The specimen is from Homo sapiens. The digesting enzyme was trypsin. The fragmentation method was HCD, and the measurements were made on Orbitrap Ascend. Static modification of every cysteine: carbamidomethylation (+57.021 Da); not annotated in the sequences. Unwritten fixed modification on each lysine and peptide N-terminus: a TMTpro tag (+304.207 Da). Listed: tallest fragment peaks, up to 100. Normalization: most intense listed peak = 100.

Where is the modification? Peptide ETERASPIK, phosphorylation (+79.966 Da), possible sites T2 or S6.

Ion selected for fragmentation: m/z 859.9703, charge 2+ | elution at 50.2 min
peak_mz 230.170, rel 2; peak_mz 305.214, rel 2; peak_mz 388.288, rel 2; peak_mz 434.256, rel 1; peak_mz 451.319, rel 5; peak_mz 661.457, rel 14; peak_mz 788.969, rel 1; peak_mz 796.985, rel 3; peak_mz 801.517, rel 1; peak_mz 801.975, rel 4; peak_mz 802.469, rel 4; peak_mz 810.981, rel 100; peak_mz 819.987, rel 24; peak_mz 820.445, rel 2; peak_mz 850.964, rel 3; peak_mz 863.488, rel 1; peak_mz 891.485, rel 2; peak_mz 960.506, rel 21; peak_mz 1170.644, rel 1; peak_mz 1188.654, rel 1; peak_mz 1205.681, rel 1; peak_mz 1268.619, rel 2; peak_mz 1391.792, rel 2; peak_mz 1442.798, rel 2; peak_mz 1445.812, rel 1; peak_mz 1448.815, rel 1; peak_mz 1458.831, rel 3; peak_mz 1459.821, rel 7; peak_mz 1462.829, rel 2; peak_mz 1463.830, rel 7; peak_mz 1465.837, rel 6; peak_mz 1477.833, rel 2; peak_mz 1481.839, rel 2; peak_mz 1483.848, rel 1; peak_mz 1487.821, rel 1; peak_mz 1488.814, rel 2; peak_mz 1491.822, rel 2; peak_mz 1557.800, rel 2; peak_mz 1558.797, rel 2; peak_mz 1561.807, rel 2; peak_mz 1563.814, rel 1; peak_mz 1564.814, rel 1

ion(s): b4 at 820.445 and b5 at 891.485 | fits: S6 | does not fit: T2. Site = S6; peptide = ETERAS[+79.9663]PIK.

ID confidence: 99%
Ions assigned: parent-98^2+ (810.98), b6-98 (960.51), y3 (661.46), y1 (451.32), parent-18^2+ (850.96), b4 (820.45), b8 (1268.62), tag ion (305.21), b5 (891.49), b1 (434.26), a5 (863.49), b8-98 (1170.64), y5-98 (801.52)